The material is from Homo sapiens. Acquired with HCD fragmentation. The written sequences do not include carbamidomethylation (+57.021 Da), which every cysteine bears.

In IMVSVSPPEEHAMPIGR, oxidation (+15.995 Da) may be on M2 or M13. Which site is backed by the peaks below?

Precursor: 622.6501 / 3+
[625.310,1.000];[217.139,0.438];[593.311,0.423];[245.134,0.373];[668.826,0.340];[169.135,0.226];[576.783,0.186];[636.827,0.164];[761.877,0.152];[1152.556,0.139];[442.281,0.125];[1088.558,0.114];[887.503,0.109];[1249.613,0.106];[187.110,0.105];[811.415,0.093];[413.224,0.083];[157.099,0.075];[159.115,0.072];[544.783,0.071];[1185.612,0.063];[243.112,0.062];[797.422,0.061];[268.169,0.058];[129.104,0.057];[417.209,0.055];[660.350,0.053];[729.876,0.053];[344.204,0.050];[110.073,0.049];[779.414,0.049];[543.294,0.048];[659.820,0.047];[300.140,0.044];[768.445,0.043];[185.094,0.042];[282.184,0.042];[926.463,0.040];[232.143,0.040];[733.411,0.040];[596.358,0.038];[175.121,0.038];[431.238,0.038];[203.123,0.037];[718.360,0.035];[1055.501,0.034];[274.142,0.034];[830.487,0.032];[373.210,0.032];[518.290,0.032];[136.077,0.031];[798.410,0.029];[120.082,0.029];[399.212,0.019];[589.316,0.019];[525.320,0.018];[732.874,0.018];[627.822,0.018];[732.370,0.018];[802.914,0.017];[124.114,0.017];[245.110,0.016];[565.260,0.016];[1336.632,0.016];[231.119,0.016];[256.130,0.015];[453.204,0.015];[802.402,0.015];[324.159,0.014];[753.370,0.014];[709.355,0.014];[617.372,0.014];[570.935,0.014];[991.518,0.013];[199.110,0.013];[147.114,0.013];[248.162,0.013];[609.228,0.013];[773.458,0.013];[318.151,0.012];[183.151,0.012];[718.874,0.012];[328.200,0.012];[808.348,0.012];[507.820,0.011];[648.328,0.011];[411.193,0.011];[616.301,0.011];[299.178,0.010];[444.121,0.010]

The fragment evidence, b_2 at 245.134, y_11++ at 625.310 and y_12++ at 668.826, agrees with M13 but not with M2. M13 bears the modification, and the peptide is IMVSVSPPEEHAM(ox)PIGR.

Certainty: 99%
Explained peaks: imm H (110.073), internal SP-CO (157.099), internal VS-CO (159.115), y_1 (175.121), internal SP (185.094), internal VS (187.110), internal MV-CO (203.123), a_2 (217.139), internal MV (231.119), y_2 (232.143), b_2 (245.134), internal SVS-H2O (256.130), internal PIG (268.169), internal SVS (274.142), internal MVS-H2O (300.140), internal MVS (318.151), internal PPE (324.159), y_3-NH3 (328.200), b_3 (344.204), internal VSVS (373.210), y_7++ (399.212), internal SPPE (411.193), b_4-H2O (413.224), b_4 (431.238), y_4 (442.281), internal PPEE (453.204), y_5-CH4SO (525.320), y_10-CH4SO++ (544.783), y_10++ (576.783), y_5 (589.316), y_11-CH4SO++ (593.311), y_6-CH4SO (596.358), y_11-H2O++ (616.301), y_11++ (625.310), y_12-CH4SO++ (636.827), y_12-H2O++ (659.820), y_6 (660.350), y_12++ (668.826), y_13-H2O++ (709.355), y_13++ (718.360), y_14-CH4SO++ (729.876), y_14-NH3++ (753.370), y_14++ (761.877), y_15-CH4SO++ (779.414), y_7 (797.422), y_15-H2O++ (802.402), y_15++ (811.415), y_8 (926.463), y_9 (1055.501), y_10-CH4SO (1088.558), y_10 (1152.556), y_11-CH4SO (1185.612), y_11 (1249.613), y_12 (1336.632)